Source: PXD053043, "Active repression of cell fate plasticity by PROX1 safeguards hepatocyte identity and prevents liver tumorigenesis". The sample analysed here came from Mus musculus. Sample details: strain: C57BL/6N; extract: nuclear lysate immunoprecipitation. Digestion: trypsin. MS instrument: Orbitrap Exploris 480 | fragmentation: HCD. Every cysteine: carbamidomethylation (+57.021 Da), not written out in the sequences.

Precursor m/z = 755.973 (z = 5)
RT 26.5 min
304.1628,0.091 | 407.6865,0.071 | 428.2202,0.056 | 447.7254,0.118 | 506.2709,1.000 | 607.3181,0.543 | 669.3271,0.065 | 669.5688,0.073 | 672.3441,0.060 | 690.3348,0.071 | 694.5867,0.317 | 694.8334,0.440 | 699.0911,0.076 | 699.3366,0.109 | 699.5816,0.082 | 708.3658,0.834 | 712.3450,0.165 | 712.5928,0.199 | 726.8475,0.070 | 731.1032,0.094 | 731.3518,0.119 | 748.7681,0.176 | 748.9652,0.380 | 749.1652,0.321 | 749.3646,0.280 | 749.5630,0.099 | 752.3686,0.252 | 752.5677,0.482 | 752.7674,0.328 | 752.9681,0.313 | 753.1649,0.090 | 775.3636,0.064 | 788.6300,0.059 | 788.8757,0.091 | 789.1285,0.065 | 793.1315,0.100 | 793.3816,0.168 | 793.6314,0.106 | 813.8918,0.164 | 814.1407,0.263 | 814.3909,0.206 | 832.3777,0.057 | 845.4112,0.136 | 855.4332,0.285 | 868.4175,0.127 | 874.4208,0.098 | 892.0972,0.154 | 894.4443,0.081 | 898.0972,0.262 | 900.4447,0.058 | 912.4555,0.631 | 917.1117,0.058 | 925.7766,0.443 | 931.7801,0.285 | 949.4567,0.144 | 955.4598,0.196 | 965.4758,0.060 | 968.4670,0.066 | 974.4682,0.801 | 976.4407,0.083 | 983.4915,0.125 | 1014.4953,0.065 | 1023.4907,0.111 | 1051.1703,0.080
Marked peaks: [(506.27, "y4"), (607.32, "y5"), (304.16, "y5 2+"), (708.37, "y6"), (855.43, "y7"), (428.22, "y7 2+"), (912.46, "y8"), (983.49, "y9"), (672.34, "y19 3+"), (832.38, "b8"), (775.36, "b23 3+"), (845.41, "b25 3+"), (874.42, "b26 3+"), (898.10, "b27 3+"), (931.78, "b28 3+"), (955.46, "b29 3+"), (974.47, "b30 3+"), (1023.49, "b31 3+"), (894.44, "y8-H2O"), (447.73, "y8-H2O 2+"), (965.48, "y9-H2O"), (407.69, "b8-H2O 2+"), (752.37, "parent-H2O 5+"), (752.57, "parent-NH3 5+"), (752.77, "parent-NH3 5+ isotope"), (752.97, "parent-NH3 5+ 2nd isotope"), (753.16, "parent-NH3 5+ 3rd isotope")]
Ranked matches:
  KNSSEQSASGPATGGHHQPLHQSPLSATAGFTTPSFR 0.90
PTMs: none | Molecular formula: C161H247N51O55 | Monoisotopic mass: 3774.8099 Da | Protein match: Prospero homeobox protein 1 (Prox1, P48437) | Protein positions: 445-481 | Organism: Mus musculus | Measured neutral mass: 3774.829 Da